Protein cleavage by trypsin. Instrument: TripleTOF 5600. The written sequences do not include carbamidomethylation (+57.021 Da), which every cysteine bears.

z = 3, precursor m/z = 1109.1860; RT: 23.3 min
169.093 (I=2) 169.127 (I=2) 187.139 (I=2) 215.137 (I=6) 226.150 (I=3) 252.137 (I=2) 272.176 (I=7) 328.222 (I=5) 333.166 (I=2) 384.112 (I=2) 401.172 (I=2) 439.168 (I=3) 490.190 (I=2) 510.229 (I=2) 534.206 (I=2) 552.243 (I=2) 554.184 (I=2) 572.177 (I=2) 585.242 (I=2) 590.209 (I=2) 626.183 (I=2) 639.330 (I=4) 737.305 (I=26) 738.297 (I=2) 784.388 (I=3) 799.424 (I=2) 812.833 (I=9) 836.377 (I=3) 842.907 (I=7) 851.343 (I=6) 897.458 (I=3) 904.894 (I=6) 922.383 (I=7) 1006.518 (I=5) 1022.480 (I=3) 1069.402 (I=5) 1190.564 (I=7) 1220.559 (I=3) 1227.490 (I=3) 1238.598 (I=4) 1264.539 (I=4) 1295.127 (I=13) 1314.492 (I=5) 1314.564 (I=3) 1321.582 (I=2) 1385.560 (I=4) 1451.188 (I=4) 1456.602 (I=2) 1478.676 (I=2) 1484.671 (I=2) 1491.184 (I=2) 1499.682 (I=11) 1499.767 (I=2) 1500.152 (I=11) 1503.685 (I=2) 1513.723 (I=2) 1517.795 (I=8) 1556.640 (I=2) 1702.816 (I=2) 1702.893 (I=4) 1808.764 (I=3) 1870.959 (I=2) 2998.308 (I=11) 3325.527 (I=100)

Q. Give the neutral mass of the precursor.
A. Applying (m/z − 1.00728) × 3 yields 3324.536 Da.

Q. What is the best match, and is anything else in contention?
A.
  TLLPATSDSPKPPPDPSPAAASSAM(ox)ANPSNS(ph)PR 98%

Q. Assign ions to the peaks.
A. 215.137 is b2; 272.176 is y2; 328.222 is b3; 439.168 is y3; 639.330 is y6-98; 737.305 is y6; 799.424 is b8; 812.833 is y16(2+); 851.343 is y7; 904.894 is y18(2+); 922.383 is y8; 1006.518 is b21(2+); 1069.402 is y9; 1220.559 is y24(2+); 1227.490 is y11; 1295.127 is b27(2+); 1314.492 is y12; 1321.582 is y26(2+); 1385.560 is y13; 1456.602 is y14; 1478.676 is b31-98(2+); 1499.682 is y30(2+); 1499.767 is b15-18; 1517.795 is b15; 1808.764 is y18; 2998.308 is y30